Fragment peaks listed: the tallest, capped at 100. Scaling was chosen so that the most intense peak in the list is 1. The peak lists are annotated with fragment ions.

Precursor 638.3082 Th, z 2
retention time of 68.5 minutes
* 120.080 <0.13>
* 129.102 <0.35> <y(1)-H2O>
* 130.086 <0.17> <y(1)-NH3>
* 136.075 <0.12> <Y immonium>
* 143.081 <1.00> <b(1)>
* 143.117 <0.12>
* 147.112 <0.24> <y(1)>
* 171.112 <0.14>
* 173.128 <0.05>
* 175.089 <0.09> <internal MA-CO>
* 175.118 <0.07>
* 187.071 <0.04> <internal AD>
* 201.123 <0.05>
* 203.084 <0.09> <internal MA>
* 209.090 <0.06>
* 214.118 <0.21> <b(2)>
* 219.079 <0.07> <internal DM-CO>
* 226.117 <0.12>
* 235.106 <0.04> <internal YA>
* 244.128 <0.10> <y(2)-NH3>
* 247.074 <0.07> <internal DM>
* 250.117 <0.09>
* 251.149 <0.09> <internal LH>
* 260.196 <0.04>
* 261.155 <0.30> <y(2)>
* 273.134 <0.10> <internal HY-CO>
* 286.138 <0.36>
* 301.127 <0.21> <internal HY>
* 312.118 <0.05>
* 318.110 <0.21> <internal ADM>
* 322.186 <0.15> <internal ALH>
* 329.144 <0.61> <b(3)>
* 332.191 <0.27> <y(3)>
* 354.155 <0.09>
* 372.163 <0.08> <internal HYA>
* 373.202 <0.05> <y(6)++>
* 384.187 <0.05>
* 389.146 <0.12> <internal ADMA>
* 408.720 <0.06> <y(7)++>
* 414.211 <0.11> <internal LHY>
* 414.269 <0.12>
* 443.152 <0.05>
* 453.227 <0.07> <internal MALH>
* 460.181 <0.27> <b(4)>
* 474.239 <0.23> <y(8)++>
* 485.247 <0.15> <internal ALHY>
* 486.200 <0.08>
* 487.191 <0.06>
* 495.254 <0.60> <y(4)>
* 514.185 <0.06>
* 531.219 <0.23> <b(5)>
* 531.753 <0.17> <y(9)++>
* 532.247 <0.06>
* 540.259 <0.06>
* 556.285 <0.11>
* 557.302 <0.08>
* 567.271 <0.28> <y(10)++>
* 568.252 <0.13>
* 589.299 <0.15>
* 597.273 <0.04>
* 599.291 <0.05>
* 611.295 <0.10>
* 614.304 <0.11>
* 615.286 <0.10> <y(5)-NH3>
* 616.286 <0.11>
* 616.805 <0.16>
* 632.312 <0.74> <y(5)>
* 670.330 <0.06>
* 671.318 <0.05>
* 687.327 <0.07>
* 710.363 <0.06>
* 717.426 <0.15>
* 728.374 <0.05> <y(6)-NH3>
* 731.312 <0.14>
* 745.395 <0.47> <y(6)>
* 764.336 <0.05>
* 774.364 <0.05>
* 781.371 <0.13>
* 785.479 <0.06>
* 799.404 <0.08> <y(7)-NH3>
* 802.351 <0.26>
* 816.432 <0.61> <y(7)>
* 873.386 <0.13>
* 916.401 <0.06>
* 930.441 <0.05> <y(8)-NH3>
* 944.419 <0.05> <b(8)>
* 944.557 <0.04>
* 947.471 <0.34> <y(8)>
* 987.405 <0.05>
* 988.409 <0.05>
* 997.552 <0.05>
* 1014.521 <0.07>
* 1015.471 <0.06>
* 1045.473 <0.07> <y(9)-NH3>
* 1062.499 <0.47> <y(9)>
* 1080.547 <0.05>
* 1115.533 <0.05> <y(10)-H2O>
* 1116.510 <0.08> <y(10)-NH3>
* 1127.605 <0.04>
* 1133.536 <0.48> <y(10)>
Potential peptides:
- (carb)-VADMALHYANK	0.99
PTMs: carbamylation on the N-terminus
Formula: C55H86N16O17S
Calculated monoisotopic mass: 1274.6078 Da
Error: -4.6 ppm
Cleavages seen: 10 of 10
Observed mass: 1274.602 Da
Stretches of unproven order: none

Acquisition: Sample species: Homo sapiens. Sample conditions: run type: fraction series; strain: HEK293; material: cells; dose: 1 mg peptide; fraction: 02. The digesting enzyme was trypsin. Precursor fragmentation: HCD.